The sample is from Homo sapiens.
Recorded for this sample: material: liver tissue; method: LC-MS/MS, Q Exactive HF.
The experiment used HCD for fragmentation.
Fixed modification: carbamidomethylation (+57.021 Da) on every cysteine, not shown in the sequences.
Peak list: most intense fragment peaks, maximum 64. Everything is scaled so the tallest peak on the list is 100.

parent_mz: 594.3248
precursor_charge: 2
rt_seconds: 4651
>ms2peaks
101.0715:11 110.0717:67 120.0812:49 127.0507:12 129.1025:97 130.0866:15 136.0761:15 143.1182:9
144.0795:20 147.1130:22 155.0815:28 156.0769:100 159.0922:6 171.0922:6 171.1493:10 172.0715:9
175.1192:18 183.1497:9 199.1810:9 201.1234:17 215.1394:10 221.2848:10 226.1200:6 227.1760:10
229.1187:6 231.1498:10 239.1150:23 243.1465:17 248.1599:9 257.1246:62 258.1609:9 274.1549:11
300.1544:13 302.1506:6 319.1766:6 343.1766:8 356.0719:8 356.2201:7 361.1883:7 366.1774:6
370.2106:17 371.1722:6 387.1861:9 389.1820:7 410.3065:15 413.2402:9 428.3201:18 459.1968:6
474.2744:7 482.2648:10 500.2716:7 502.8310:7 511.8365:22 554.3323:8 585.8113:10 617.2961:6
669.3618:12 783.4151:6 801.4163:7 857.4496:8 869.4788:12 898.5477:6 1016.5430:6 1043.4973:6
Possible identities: {"[+43.0058]-KFSLDALITH": "99%"}
Calculated monoisotopic mass: 1186.6346 Da; Precursor mass error: +0.4 ppm; Stretches of unproven order: S3-L4, A6-L7
Fragment assignments: 156.0769 is y1 | 257.1246 is y2 | 370.2106 is y3 | 554.3323 is y5 | 669.3618 is y6 | 869.4788 is y8 | 1016.5430 is y9 | 319.1766 is b2 | 239.1150 is y2-H2O | 302.1506 is b2-NH3 | 389.1820 is b3-NH3 | 617.2961 is b5-NH3 | 801.4163 is b7-NH3 | 585.8113 is parent-NH3 2+ | 199.1810 is internal-LI-CO | 201.1234 is internal-SL | 215.1394 is internal-IT | 227.1760 is internal-LI | 229.1187 is internal-LD | 300.1544 is internal-LDA | 387.1861 is internal-SLDA | 413.2402 is internal-LDAL | 110.0717 is imm. H | 120.0812 is imm. F